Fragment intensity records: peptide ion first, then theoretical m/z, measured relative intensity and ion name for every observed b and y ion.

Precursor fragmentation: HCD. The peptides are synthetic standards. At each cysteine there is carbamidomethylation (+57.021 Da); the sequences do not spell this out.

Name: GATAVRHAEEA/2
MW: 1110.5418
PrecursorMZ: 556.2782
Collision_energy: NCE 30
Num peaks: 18
129.066 80 b2
219.098 80 y2
230.114 250 b3
347.193 100 b7++
348.140 60 y3
382.712 250 b8++
441.725 100 y8++
447.233 949 b9++
492.249 340 y9++
511.754 999 b10++
527.767 60 y10++
693.379 200 b7
712.337 210 y6
764.416 290 b8
811.406 280 y7
882.443 240 y8
893.459 190 b9
983.490 130 y9

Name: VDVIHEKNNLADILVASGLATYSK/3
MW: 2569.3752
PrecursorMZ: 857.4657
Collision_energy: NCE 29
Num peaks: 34
147.113 70 y1
215.103 90 b2
234.145 100 y2
314.171 200 b3
397.208 120 y3
427.255 50 b4
498.256 200 y4
525.272 50 b9++
564.314 110 b5
569.293 150 y5
581.814 120 b10++
617.333 190 b11++
674.846 999 b12++
682.377 100 y6
693.357 120 b6
731.388 639 b13++
739.398 340 y7
787.930 330 b14++
826.430 480 y8
837.465 100 b15++
872.983 40 b16++
897.468 919 y9
996.536 799 y10
1004.042 30 y19++
1049.537 60 b9
1109.620 420 y11
1129.113 30 y21++
1162.621 50 b10
1222.704 70 y12
1233.659 40 b11
1337.731 130 y13
1348.686 70 b12
1408.768 60 y14
1461.770 30 b13

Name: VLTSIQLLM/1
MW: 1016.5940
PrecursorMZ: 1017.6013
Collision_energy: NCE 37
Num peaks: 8
150.058 50 y1
213.160 999 b2
263.142 90 y2
314.207 270 b3
401.239 190 b4
514.324 60 b5
642.382 70 b6
755.466 20 b7

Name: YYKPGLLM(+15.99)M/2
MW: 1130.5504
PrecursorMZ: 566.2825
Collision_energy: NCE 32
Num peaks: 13
150.058 330 y1
297.094 669 y2
327.134 230 b2
410.178 130 y3
418.239 100 b7++
455.229 50 b3
491.757 50 b8++
677.336 919 y6
722.387 360 b6
805.431 999 y7
835.471 529 b7
968.494 300 y8
982.507 70 b8

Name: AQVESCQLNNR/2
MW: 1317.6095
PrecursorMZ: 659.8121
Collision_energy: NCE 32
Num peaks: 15
175.119 60 y1
200.103 999 b2
289.162 70 y2
299.171 160 b3
402.693 10 y6++
403.205 170 y3
428.214 30 b4
446.209 20 y7++
516.289 130 y4
560.264 10 y9++
644.347 120 y5
804.378 220 y6
891.410 679 y7
1020.453 729 y8
1119.521 719 y9

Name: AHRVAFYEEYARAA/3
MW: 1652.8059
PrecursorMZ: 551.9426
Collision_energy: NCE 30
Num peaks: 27
161.092 90 y2
183.106 20 b3++
209.103 130 b2
232.640 50 b4++
268.159 240 b5++
276.150 90 y5++
317.193 130 y3
341.693 450 b6++
365.204 90 b3
388.230 529 y4
423.224 400 b7++
464.273 50 b4
486.725 30 y8++
487.746 579 b8++
535.310 390 b5
551.294 949 y5
680.336 999 y6
682.378 989 b6
723.362 210 y12++
747.368 30 b12++
791.892 50 y13++
809.379 719 y7
845.442 310 b7
972.442 200 y8
974.484 200 b8
1103.527 90 b9
1119.510 30 y9

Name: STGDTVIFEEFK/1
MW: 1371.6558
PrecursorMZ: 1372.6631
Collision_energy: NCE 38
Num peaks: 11
147.113 470 y1
189.087 500 b2
246.108 120 b3
294.181 999 y2
361.135 829 b4
423.224 220 y3
462.183 779 b5
552.266 300 y4
561.251 460 b6
699.335 440 y5
812.419 140 y6

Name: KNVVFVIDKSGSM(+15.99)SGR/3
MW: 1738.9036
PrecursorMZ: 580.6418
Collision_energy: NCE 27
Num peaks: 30
175.119 38 y1
243.145 96 b2
277.124 19 y5++
319.172 38 y3
342.214 173 b3
349.150 115 y7++
413.198 307 y8++
441.282 173 b4
466.208 38 y4
470.711 192 y9++
527.253 269 y10++
565.832 96 b10++
576.788 288 y11++
588.350 211 b5
610.261 346 y6
650.322 672 y12++
687.419 346 b6
697.293 768 y7
699.856 672 y13++
749.390 538 y14++
754.893 19 b14++
800.503 173 b7
806.412 999 y15++
825.388 115 y8
915.530 230 b8
940.415 269 y9
1043.625 38 b9
1053.499 154 y10
1152.568 58 y11
1299.636 38 y12

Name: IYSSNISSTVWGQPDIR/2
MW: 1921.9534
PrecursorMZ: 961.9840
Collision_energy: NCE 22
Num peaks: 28
175.119 75 y1
277.155 75 b2
288.203 224 y2
364.187 60 b3
500.283 999 y4
565.262 164 b5
628.341 134 y5
678.346 298 b6
685.363 581 y6
765.378 75 b7
823.910 149 y15++
852.410 60 b8
871.442 820 y7
905.442 75 y16++
953.457 283 b9
970.510 268 y8
1052.526 164 b10
1071.558 194 y9
1158.590 268 y10
1238.605 134 b11
1245.622 969 y11
1295.627 60 b12
1358.706 164 y12
1423.685 283 b13
1472.749 89 y13
1559.781 75 y14
1635.765 15 b15
1646.813 119 y15

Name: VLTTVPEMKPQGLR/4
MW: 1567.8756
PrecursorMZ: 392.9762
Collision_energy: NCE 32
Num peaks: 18
175.119 120 y1
213.160 130 b2
277.162 10 y7+++
285.672 90 y5++
288.203 10 y2
314.207 30 b3
345.224 100 y3
349.719 80 y6++
352.527 280 y9+++
415.239 70 y7++
473.283 70 y4
479.761 90 y8++
528.287 290 y9++
570.336 999 y5
698.431 140 y6
829.471 160 y7
958.514 60 y8
1055.567 20 y9

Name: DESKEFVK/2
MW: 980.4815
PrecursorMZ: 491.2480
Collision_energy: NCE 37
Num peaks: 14
147.113 999 y1
245.077 599 b2
246.181 280 y2
332.109 60 b3
369.213 280 y6++
393.250 250 y3
433.735 60 y7++
460.204 60 b4
522.292 450 y4
589.246 330 b5
650.387 210 y5
736.315 340 b6
737.419 779 y6
835.383 40 b7

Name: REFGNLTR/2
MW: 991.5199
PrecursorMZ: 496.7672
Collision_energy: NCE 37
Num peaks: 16
175.119 999 y1
276.167 100 y2
286.151 130 b2
302.646 10 b5++
359.188 20 b6++
389.251 70 y3
409.711 40 b7++
433.219 80 b3
490.241 210 b4
503.294 40 y4
560.315 240 y5
604.284 929 b5
707.383 649 y6
717.368 340 b6
818.416 250 b7
836.426 589 y7

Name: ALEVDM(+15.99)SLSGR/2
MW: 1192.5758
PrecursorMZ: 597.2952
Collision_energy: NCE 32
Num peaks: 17
175.119 100 y1
185.128 999 b2
232.140 130 y2
314.171 500 b3
319.172 350 y3
333.666 40 y6++
391.179 70 y7++
413.239 30 b4
432.257 160 y4
440.713 50 y8++
519.289 400 y5
528.266 20 b5
561.777 30 y10++
666.324 310 y6
781.351 789 y7
880.419 609 y8
1009.462 579 y9